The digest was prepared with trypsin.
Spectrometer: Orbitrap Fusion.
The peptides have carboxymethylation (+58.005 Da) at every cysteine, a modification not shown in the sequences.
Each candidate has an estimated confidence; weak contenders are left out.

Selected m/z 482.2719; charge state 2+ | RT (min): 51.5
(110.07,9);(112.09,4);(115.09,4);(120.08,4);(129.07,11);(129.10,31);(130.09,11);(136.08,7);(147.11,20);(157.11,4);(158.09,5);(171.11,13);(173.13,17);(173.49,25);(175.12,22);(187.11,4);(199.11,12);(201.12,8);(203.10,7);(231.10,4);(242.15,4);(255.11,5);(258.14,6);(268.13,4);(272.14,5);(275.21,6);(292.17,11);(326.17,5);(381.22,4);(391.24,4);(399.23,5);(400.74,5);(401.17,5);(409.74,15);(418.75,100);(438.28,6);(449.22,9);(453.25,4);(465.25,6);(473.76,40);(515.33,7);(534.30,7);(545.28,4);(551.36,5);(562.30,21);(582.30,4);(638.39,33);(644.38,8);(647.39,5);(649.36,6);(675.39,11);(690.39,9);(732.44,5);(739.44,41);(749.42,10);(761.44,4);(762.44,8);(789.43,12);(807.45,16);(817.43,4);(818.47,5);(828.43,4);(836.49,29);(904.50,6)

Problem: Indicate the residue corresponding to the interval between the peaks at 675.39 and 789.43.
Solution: The distance between the peaks is 114.04, which fits the residue mass of asparagine (N), 114.04.

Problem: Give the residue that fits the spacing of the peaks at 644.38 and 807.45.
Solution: The match is tyrosine (Y): gap 163.07, residue mass 163.06.

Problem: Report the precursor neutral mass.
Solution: The m/z less the proton mass (1.00728), all multiplied by 2, is 962.529 Da.

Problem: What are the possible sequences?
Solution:
- RYELLNR 99%

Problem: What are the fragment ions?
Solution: {"473.76": "prec-NH3++", "175.12": "y1+", "562.30": "b4+", "807.45": "y6+", "789.43": "b6+", "675.39": "b5+", "449.22": "b3+", "644.38": "y5+", "136.08": "imm(Y)", "515.33": "y4+", "647.39": "a5+", "158.09": "y1-NH3+", "272.14": "y2-NH3+", "157.11": "y1-H2O+", "761.44": "a6+", "112.09": "imm(R-NH3)"}

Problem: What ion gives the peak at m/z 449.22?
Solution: The peak at m/z 449.22 is assigned to b3+, which represents the first 3 residues (RYE), charge 1+.

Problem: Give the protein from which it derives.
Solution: EH domain-binding protein 1 (EHBP1, Q8NDI1), residues 1148 to 1154.